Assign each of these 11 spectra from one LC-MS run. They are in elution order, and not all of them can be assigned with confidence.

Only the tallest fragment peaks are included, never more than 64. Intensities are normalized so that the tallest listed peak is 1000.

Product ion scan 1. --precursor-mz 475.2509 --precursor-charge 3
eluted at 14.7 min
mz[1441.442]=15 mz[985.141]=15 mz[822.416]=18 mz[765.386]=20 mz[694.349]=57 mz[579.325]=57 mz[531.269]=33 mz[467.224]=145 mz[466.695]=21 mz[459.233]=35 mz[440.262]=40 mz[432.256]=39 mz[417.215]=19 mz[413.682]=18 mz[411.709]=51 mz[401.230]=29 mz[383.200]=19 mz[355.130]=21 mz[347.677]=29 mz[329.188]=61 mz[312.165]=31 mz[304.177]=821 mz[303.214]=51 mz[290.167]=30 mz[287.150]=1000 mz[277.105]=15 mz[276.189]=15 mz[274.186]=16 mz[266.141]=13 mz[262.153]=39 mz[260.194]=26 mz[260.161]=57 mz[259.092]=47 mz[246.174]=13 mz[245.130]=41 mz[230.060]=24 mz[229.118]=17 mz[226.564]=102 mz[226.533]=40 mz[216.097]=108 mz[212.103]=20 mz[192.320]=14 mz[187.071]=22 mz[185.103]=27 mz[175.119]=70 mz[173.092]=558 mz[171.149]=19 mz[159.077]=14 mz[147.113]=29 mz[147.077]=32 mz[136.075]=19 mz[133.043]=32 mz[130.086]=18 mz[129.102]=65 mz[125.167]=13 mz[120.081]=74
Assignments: nothing assigned
Call: no confident match
Neutral mass: 1422.731 Da

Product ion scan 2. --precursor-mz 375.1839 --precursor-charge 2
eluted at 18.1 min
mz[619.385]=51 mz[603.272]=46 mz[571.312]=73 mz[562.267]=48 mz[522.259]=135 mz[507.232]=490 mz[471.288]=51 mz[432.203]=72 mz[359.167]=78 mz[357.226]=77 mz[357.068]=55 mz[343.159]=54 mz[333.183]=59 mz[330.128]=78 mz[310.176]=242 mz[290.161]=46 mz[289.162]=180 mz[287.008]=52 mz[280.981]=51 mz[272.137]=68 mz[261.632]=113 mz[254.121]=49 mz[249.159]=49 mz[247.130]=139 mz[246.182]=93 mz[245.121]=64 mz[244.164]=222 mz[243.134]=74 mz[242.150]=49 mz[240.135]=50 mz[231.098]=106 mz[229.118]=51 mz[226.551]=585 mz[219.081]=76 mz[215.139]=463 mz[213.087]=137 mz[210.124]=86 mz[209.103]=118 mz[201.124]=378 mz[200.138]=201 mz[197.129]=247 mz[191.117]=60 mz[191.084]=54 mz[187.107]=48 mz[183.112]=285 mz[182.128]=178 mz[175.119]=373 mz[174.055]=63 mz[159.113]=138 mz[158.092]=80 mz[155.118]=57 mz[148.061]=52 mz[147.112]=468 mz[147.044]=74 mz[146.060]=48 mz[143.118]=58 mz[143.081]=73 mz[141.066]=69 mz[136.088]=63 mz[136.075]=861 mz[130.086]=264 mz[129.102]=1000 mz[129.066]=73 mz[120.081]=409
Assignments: nothing assigned
Call: no confident match
Neutral mass: 748.353 Da

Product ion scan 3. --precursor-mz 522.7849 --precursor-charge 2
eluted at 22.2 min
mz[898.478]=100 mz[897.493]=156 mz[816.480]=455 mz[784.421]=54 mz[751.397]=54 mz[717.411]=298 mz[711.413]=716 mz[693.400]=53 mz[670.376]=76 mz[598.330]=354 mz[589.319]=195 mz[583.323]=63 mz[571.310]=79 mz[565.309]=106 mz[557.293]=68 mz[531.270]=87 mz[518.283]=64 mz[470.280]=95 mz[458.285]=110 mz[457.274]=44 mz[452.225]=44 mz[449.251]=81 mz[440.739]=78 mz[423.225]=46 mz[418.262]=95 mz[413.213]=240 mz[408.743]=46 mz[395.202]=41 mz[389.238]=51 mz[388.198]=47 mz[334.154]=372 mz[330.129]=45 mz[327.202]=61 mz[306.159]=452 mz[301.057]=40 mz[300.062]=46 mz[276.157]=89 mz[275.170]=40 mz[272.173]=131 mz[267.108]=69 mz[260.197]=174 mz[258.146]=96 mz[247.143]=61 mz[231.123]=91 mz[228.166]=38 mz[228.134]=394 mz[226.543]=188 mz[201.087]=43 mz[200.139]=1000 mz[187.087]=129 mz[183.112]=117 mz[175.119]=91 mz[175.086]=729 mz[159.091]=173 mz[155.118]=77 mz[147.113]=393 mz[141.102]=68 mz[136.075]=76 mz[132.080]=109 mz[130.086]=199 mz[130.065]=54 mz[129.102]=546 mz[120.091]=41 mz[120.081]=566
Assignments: y1 147.113, y2 276.157, y3 413.213, y5 598.330, y6 711.413, y7 897.493, y7++ 449.251, b2 334.154, y1-H2O 129.102, y1-NH3 130.086, y2-H2O 258.146, y3-H2O 395.202, y6-H2O 693.400, y7-NH3++ 440.739, b6-H2O 751.397, a2 306.159, internal GKHE 452.225, F immonium 120.081, W immonium 159.091
Call: FWLGKHEK, 95%
Calculated mass: 1043.5553 Da; Mass error: -0.0 ppm; Share of listed intensity explained: 44%; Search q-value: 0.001; Protein: DUF4382 domain-containing protein (CBS1_02025, A0ABX5QQ84); Neutral mass: 1043.555 Da

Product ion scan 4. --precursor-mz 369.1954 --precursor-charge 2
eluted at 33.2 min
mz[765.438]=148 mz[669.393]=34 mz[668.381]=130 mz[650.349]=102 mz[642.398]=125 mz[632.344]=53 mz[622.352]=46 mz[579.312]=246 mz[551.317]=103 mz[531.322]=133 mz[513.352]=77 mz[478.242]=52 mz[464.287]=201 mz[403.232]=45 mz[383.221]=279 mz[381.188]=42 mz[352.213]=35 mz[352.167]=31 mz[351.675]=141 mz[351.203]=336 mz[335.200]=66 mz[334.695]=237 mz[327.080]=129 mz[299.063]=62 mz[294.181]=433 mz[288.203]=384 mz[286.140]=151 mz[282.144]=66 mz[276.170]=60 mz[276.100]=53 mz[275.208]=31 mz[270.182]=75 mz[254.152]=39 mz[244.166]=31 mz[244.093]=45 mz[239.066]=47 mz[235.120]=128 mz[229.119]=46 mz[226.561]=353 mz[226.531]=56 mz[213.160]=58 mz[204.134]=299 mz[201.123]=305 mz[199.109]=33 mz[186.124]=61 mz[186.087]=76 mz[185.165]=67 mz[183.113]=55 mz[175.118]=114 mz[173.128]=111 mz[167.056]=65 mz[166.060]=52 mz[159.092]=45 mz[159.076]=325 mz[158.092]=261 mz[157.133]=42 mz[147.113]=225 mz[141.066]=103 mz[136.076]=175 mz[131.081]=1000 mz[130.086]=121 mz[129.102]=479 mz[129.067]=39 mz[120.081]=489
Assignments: nothing assigned
Call: unassigned
Neutral mass: 736.376 Da

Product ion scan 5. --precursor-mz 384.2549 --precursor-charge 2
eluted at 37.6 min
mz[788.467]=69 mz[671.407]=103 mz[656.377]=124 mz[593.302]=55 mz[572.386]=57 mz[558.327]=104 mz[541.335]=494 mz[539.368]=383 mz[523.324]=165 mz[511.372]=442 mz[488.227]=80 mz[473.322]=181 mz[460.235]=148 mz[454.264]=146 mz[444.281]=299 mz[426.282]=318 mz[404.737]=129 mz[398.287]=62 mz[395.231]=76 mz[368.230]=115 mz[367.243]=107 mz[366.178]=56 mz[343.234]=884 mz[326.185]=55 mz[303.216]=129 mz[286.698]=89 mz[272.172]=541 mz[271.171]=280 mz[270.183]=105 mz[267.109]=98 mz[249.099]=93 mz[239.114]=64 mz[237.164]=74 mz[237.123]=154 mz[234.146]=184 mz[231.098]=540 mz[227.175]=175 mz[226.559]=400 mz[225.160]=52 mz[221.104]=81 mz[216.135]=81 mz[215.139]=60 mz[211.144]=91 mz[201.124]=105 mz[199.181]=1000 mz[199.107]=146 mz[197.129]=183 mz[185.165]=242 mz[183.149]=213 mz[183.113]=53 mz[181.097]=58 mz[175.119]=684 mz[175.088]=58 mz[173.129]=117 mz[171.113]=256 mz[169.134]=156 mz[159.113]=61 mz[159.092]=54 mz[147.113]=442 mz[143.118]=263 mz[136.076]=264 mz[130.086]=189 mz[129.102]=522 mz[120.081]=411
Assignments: y1 147.113, y3 343.234, y4 444.281, y5 541.335, y5++ 271.171, b2 227.175, y1-H2O 129.102, y1-NH3 130.086, y5-H2O 523.324, a2 199.181, internal PTPV 395.231
Call: LLPTPVK, 45%
Neutral mass: 766.495 Da

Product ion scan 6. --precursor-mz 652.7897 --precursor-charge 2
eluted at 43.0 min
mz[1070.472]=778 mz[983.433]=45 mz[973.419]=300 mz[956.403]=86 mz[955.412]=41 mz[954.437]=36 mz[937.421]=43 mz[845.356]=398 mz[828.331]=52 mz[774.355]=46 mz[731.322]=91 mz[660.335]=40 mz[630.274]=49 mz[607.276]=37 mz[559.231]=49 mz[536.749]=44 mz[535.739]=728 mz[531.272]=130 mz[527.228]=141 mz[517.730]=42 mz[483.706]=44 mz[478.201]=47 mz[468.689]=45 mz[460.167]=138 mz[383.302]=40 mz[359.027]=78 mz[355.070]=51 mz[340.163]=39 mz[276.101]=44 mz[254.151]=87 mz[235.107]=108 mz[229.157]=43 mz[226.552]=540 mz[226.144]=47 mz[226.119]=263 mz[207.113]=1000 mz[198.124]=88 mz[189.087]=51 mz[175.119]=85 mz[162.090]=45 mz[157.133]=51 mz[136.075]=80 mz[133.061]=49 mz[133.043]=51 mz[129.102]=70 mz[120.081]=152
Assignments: nothing assigned
Call: no peptide assigned
Neutral mass: 1303.565 Da

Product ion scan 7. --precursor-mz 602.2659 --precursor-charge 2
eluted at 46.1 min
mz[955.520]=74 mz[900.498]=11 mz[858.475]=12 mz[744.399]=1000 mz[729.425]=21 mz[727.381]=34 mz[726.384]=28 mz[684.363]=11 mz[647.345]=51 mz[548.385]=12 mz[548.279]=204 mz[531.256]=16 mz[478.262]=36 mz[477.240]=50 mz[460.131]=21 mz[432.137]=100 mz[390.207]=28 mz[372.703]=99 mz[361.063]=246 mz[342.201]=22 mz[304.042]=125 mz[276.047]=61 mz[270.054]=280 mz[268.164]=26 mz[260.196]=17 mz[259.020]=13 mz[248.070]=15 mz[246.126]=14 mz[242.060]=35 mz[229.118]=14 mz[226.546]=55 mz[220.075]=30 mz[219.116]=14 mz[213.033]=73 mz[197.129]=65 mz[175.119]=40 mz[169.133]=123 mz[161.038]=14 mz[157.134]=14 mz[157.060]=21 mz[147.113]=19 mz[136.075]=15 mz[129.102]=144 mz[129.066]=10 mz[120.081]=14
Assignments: nothing assigned
Call: no peptide assigned
Neutral mass: 1202.517 Da

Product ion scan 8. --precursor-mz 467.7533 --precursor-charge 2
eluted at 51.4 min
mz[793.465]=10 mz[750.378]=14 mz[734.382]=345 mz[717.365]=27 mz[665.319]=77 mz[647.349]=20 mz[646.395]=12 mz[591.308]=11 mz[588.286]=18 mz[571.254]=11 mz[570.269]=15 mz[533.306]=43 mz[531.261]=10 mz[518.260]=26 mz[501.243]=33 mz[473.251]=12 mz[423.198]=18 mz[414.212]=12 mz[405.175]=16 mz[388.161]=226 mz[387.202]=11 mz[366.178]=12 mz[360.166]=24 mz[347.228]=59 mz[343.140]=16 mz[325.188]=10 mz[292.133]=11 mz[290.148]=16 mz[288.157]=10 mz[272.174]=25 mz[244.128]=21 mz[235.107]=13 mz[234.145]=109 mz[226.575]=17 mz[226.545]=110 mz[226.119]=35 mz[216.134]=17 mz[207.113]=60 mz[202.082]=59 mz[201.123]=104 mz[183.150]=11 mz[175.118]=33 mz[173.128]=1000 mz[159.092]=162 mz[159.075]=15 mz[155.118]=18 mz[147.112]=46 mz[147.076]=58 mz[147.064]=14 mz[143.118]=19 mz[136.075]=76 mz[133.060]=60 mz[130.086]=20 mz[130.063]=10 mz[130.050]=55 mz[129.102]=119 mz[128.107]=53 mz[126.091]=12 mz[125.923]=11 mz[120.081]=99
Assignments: y1 147.112, y2 234.145, y3 347.228, y4 533.306, y5 647.349, y6 734.382, b2 201.123, b3 288.157, y1-H2O 129.102, y1-NH3 130.086, y2-H2O 216.134, b5-H2O 570.269, b5-NH3 571.254, a2 173.128, internal SN 202.082, internal WIS 387.202, internal SNW 388.161, internal NWI 414.212, internal ISNW 501.243, W immonium 159.092
Call: SISNWISK, 95%
Calculated mass: 933.4920 Da; Mass error: +0.1 ppm; Share of listed intensity explained: 68%; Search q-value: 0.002; Protein: S9 family peptidase (CBS1_05300, A0ABX5QRZ7); Neutral mass: 933.492 Da

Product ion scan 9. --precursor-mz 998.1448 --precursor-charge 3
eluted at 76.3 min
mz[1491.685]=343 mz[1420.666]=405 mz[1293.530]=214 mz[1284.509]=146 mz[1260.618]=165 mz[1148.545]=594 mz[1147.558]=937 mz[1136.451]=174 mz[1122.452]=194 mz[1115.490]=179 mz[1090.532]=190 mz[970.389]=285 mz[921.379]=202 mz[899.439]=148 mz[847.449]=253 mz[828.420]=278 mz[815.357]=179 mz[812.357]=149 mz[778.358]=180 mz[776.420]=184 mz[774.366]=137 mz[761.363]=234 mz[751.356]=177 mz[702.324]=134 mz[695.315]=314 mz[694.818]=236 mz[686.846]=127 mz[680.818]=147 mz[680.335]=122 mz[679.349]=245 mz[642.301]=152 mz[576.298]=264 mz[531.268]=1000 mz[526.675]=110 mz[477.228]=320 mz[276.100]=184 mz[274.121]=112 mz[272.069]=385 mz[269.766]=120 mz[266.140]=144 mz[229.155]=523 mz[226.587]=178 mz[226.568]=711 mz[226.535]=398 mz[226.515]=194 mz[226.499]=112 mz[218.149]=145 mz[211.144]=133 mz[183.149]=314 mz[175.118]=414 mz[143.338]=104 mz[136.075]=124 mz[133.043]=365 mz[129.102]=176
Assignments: y2 218.149, y5 477.228, y6 576.298, y8 776.420, y9 847.449, y11 1090.532, y12 1147.558, y14 1420.666, y15 1491.685, b7 828.420, b12++ 694.818, b13++ 751.356, y1-H2O 129.102, y14-NH3++ 702.324, b14-NH3++ 778.358, C(cam) immonium 133.043, b12++ M+1 695.315
Call: NKDKDLNPTC[Carbamidomethyl]MALAC[Carbamidomethyl]IGNEATVVSGDAK, 90%
Calculated mass: 2991.4100 Da; Mass error: +0.9 ppm; Share of listed intensity explained: 35%; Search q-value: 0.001; Protein: DUF4438 domain-containing protein (CBS1_09880, A0AAE5XDD6); Neutral mass: 2991.413 Da

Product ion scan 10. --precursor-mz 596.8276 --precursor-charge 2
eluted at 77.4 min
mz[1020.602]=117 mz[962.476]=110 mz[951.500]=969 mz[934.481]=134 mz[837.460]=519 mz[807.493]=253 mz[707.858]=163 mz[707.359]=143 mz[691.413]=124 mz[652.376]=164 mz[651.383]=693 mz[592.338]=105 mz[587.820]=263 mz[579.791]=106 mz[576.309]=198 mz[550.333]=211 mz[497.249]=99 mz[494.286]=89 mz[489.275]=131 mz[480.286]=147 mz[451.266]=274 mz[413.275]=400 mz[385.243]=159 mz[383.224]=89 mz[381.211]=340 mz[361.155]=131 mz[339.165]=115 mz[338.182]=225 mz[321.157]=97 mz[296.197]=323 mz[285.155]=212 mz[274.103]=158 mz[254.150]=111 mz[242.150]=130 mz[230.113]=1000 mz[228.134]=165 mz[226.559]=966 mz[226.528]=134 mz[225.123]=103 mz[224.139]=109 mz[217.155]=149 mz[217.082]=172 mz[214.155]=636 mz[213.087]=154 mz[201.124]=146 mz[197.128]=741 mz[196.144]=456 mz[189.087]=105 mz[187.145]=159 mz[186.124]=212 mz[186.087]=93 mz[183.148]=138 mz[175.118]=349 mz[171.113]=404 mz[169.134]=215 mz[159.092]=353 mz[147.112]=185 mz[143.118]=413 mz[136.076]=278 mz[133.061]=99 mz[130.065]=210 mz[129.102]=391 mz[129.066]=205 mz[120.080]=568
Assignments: nothing assigned
Call: no reliable match
Neutral mass: 1191.641 Da

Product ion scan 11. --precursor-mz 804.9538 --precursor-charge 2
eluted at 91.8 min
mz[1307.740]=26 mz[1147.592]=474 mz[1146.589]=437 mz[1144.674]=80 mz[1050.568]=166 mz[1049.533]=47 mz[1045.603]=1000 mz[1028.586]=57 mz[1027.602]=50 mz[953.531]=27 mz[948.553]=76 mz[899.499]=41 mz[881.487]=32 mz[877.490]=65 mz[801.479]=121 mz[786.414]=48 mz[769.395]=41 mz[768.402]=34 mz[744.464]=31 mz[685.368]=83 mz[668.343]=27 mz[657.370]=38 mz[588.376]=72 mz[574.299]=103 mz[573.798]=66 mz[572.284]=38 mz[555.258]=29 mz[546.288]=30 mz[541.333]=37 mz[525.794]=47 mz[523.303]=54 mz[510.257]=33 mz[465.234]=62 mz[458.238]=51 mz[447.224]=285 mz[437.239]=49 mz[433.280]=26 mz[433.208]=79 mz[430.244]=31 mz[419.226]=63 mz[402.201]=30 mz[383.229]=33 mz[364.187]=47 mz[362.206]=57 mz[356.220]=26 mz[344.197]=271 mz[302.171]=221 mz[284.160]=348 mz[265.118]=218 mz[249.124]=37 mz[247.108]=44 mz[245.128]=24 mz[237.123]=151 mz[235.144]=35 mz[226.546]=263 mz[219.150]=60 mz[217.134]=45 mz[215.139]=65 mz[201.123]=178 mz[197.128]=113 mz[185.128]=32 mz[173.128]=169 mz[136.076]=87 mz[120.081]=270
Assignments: nothing assigned
Call: no confident match
Neutral mass: 1607.893 Da

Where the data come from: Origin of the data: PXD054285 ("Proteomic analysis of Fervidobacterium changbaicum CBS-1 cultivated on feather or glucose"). The sample was prepared from Fervidobacterium changbaicum. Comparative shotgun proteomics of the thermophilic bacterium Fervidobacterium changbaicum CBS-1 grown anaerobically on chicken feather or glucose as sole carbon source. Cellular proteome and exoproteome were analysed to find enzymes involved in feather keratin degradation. Recorded for this sample: strain: CBS-1; genome: CP026721. Protein cleavage by trypsin. Spectra were acquired on Orbitrap Exploris 480.